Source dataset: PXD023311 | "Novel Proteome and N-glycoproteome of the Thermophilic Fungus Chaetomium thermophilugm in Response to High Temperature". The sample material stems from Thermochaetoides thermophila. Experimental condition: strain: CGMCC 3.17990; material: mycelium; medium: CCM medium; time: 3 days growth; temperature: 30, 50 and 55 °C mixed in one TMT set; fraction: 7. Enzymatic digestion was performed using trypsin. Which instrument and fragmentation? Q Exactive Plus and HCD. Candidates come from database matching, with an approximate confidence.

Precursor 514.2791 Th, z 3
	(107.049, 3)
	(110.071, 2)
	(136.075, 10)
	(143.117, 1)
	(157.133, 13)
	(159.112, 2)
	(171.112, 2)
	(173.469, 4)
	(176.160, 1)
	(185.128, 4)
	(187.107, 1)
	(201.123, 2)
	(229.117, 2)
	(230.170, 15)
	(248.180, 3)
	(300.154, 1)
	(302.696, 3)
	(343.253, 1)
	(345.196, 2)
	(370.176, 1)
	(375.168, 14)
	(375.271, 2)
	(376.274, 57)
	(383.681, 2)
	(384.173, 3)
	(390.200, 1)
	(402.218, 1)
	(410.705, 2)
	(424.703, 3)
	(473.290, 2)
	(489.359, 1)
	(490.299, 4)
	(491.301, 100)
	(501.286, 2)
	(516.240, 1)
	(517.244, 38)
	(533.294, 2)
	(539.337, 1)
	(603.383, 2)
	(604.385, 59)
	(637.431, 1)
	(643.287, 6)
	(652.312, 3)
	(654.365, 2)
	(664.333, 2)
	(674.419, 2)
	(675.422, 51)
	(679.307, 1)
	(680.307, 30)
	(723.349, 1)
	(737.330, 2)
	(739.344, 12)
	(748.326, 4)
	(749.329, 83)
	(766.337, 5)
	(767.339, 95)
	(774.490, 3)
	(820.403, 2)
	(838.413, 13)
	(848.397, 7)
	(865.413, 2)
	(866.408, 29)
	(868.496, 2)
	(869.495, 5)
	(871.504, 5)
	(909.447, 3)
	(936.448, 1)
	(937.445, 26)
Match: (tmt)-DGDYSVALDK(tmt) (confident)
Calculated monoisotopic mass: 1539.8186 Da
Mass error: -2.0 ppm
Matched intensity: 87%
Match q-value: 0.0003
From protein: peptidylprolyl isomerase (CTHT_0046150, G0S9J9)
Species: Chaetomium thermophilum
Peak labels:
| m/z | ion |
|---|---|
| 136.08 | Y immonium |
| 143.12 | internal VA-28 |
| 157.13 | internal AL-28 |
| 159.11 | internal SV-28 |
| 171.11 | internal VA |
| 185.13 | internal AL |
| 187.11 | internal SV |
| 201.12 | internal LD-28 |
| 229.12 | internal LD |
| 230.17 | tag ion |
| 300.15 | internal ALD |
| 302.70 | y3(2+) |
| 345.20 | b1 |
| 376.27 | y1 |
| 402.22 | b2 |
| 473.29 | y2-18 |
| 491.30 | y2 |
| 517.24 | b3 |
| 604.39 | y3 |
| 652.31 | a4 |
| 675.42 | y4 |
| 680.31 | b4 |
| 739.34 | a5 |
| 749.33 | b5-18 |
| 767.34 | b5 |
| 774.49 | y5 |
| 838.41 | a6 |
| 848.40 | b6-18 |
| 866.41 | b6 |
| 909.45 | a7 |
| 937.45 | b7 |